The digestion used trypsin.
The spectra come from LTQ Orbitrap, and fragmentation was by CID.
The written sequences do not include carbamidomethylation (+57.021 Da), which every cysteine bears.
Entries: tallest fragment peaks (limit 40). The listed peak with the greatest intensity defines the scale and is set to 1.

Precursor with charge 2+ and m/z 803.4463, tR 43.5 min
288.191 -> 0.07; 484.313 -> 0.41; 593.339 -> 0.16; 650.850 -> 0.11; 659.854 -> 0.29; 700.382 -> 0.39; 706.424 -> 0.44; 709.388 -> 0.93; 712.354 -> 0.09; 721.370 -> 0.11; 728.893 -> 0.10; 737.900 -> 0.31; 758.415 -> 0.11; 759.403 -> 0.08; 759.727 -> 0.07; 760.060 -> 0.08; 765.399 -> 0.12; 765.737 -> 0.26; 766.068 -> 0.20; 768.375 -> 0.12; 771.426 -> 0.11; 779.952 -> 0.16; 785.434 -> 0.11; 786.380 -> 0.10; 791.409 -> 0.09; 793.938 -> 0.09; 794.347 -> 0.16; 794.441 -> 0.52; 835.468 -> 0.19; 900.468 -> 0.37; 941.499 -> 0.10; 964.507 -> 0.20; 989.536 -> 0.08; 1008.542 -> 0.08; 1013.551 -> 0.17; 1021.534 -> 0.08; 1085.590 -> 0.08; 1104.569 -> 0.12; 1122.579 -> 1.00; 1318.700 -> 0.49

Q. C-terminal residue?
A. Leucine or isoleucine (L/I)

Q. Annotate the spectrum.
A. y3 +VGL at 288.191; y5 +PV at 484.313; y8 +EGT at 771.426; y9 +E at 900.468; y10 +I at 1013.551; b6 at 593.339; b7 +I at 706.424; b8 +E at 835.468; b9 +E at 964.507; b10 +G at 1021.534; b11 +T at 1122.579; b13 +PV at 1318.700; b13++ at 659.854; b14++ +V at 709.388; b15++ +G at 737.900; b11-H2O at 1104.569; b13-H2O++ at 650.850; b14-H2O++ at 700.382; b15-H2O++ at 728.893; parent-H2O++ at 794.441

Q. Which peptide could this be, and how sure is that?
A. HGTIALIEEGTPVVGL
Probability correct: 0.99

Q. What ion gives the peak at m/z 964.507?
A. m/z 964.507 is due to b9, that is, the first 9 residues (HGTIALIEE), charge 1+.

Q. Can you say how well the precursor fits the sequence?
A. The computed m/z is 803.4460; the error is therefore +0.4 ppm.

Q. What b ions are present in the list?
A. b6, b7, b8, b9, b10, b11, b13, b14 and b15.

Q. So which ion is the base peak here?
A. The peak at m/z 1122.579 is the ion b11, which here means the first 11 residues (HGTIALIEEGT), charge 1+.